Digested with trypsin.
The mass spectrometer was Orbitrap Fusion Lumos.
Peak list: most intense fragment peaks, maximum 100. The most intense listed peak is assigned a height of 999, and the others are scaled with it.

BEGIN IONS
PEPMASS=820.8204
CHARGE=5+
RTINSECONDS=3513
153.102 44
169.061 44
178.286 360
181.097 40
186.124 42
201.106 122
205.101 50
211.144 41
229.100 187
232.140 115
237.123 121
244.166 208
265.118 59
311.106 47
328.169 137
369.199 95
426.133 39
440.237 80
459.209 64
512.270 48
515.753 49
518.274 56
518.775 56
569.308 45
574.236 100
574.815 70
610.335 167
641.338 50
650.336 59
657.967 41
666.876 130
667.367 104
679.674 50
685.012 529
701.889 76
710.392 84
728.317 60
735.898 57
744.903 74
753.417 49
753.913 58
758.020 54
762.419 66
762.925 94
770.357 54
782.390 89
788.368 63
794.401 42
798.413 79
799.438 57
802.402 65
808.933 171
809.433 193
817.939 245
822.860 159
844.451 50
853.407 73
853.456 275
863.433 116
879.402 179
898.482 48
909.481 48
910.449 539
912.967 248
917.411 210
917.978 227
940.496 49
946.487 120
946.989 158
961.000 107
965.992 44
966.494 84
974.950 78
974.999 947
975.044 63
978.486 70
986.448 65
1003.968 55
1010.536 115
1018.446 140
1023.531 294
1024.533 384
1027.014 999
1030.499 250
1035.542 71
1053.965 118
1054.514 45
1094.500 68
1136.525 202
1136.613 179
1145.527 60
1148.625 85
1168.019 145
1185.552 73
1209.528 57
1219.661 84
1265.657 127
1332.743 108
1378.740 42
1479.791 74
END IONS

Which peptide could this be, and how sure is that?
MTLGIRPEHIALSSQAEGGVPMVMDTLEILGADNLAHGR
Conf.: 99%

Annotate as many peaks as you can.
201.106 [int. PM-CO], 205.101 [a2], 229.100 [int. PM], 232.140 [y2], 328.169 [b3-H2O], 369.199 [y3], 440.237 [y4], 459.209 [int. PMVM], 512.270 [y10^2+], 518.274 [b9^2+], 518.775 [b9^2+ isotope], 569.308 [b16^3+], 574.236 [int. PMVMD], 574.815 [b10^2+], 610.335 [b11^2+], 650.336 [b19^3+], 666.876 [b12^2+], 667.367 [y6], 685.012 [y19^3+], 710.392 [b13^2+], 744.903 [b14-H2O^2+], 753.913 [b14^2+], 782.390 [y7], 808.933 [b15-H2O^2+], 809.433 [b15-H2O^2+ isotope], 817.939 [b15^2+], 844.451 [b16-H2O^2+], 853.456 [b16^2+], 863.433 [y16^2+], 898.482 [b8], 910.449 [y9], 912.967 [y17^2+], 917.978 [b17^2+], 946.487 [b18^2+], 946.989 [b18^2+ isotope], 965.992 [b19-H2O^2+], 966.494 [b19-NH3^2+], 974.999 [b19^2+], 978.486 [y18^2+], 1023.531 [y10], 1024.533 [b20^2+], 1027.014 [y19^2+], 1035.542 [b9], 1136.613 [y11], 1148.625 [b10], 1219.661 [b11], 1265.657 [y12], 1332.743 [b12], 1378.740 [y13], 1479.791 [y14]

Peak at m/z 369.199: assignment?
Peak at m/z 369.199, assigned y3: the last 3 residues (HGR), charge 1+.

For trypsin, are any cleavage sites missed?
No missed sites.

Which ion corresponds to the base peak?
The ion y19^2+ accounts for m/z 1027.014: the last 19 residues (PMVMDTLEILGADNLAHGR), charge 2+.

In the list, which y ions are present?
y2, y3, y4, y6, y7, y9, y10, y11, y12, y13, y14, y16, y17, y18 and y19.